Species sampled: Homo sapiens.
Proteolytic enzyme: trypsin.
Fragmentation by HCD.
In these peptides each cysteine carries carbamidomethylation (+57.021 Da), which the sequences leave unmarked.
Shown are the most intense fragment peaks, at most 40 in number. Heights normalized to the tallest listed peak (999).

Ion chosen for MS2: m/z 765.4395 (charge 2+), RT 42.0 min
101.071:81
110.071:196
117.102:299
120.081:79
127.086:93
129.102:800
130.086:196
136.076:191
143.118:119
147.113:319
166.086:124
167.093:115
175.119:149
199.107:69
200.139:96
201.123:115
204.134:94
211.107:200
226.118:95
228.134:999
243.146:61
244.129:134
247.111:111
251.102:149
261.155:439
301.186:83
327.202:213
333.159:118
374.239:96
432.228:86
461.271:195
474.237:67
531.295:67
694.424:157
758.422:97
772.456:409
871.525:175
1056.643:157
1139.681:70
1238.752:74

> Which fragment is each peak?
147.11 = y1 +K, 261.16 = y2 +N, 374.24 = y3 +I, 461.27 = y4 +S, 772.46 = y7 +PTI, 871.53 = y8 +V, 1056.64 = y10 +GK, 228.13 = b2 +VQ, 327.20 = b3 +V, 474.24 = b4 +M[Oxidation], 758.42 = b7 +GKV, 129.10 = y1-H2O, 130.09 = y1-NH3, 243.15 = y2-H2O, 244.13 = y2-NH3, 1139.68 = y11-CH4SO, 1238.75 = y12-CH4SO, 211.11 = b2-NH3, 694.42 = b7-CH4SO, 200.14 = a2, 199.11 = internal PT, 201.12 = internal IS, 247.11 = internal VM[Oxidation], 333.16 = internal M[Oxidation]GK, 432.23 = internal VM[Oxidation]GK, 101.07 = Imm-Q

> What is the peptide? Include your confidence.
1. VQVM[Oxidation]GKVPTISINK: confident

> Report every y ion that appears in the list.
y1, y2, y3, y4, y7, y8 and y10.

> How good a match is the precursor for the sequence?
That is an error of -0.2 ppm, since the calculated m/z is 765.4396.

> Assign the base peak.
m/z 228.134: b2, the first 2 residues (VQ), charge 1+.